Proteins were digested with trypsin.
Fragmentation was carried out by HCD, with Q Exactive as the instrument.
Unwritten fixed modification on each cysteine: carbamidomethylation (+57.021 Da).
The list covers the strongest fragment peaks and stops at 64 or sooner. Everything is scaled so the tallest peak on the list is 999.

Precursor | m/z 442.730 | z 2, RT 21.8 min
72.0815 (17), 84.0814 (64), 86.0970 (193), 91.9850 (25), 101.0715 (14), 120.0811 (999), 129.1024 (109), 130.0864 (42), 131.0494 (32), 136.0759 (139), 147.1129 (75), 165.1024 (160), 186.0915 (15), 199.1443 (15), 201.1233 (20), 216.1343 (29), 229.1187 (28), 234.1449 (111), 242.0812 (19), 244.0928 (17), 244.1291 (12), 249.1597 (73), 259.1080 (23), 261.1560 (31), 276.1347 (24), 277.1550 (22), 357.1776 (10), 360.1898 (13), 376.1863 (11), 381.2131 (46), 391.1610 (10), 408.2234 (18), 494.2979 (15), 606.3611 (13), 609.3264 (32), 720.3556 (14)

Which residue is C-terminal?
Lysine (K)

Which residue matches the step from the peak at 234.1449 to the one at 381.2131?
The match is phenylalanine (F): gap 147.0682, residue mass 147.0684.

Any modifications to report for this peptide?
Negative.

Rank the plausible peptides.
FQDLFSK (99%)

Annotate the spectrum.
| m/z | ion |
|---|---|
| 84.0814 | K-NH3 immonium |
| 86.0970 | L/I immonium |
| 101.0715 | Q immonium |
| 120.0811 | F immonium |
| 129.1024 | y1-H2O |
| 130.0864 | y1-NH3 |
| 147.1129 | y1 |
| 201.1233 | internal DL-CO |
| 216.1343 | y2-H2O |
| 229.1187 | internal DL |
| 234.1449 | y2 |
| 244.0928 | internal QD |
| 259.1080 | b2-NH3 |
| 276.1347 | b2 |
| 357.1776 | internal QDL |
| 360.1898 | y6-H2O^2 |
| 376.1863 | internal DLF |
| 381.2131 | y3 |
| 391.1610 | b3 |
| 494.2979 | y4 |
| 609.3264 | y5 |
| 720.3556 | y6-NH3 |

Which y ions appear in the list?
y1, y2, y3, y4 and y5.